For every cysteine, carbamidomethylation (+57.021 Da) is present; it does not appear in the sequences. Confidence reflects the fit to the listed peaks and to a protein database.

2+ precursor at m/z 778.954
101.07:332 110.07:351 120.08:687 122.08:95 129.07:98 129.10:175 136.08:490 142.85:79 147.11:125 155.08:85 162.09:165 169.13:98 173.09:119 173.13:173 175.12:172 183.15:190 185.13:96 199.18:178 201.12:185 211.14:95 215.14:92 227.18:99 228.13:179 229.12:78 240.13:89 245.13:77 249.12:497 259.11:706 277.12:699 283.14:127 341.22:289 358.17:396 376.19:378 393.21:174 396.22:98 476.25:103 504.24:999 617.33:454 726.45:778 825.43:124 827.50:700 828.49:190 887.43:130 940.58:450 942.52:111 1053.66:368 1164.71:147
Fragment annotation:
147.11	y1
726.45	y7
827.50	y8
940.58	y9
1053.66	y10
277.12	b2
376.19	b3
504.24	b4
617.33	b5
129.10	y1-H2O
201.12	y2-NH3
259.11	b2-H2O
358.17	b3-H2O
162.09	a1
249.12	a2
476.25	a4
185.13	internal LA
199.18	internal LL-CO
215.14	internal LT
227.18	internal LL
228.13	internal VQ
283.14	internal PAN
341.22	internal VQL
396.22	internal PANL
101.07	imm Q
136.08	imm Y
Candidates:
#1 [+26.0157]-YSVQLLTPANLLAK - 90%
PTMs: an acetaldehyde adduct on the N-terminus | Calculated mass: 1555.8974 Da | Matched intensity: 73% | Bond coverage: 7 of 13 | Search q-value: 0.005 | Order not fixed by the main ion series: Y1-S2, P8-A13

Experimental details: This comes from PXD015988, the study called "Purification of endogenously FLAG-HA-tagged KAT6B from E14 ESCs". Sample species: Mus musculus. Conditions of this sample: strain: E14 embryonic stem cells; material: nuclear extract; genotype: endogenous N-terminal FLAG-HA-tagged Kat6b; treatment: FLAG affinity purification, bait KAT6B; extract: anti-FLAG pull-down eluate, in-gel trypsin digest. Proteolytic enzyme: trypsin. Precursors were fragmented using HCD; instrument: Orbitrap Fusion Lumos.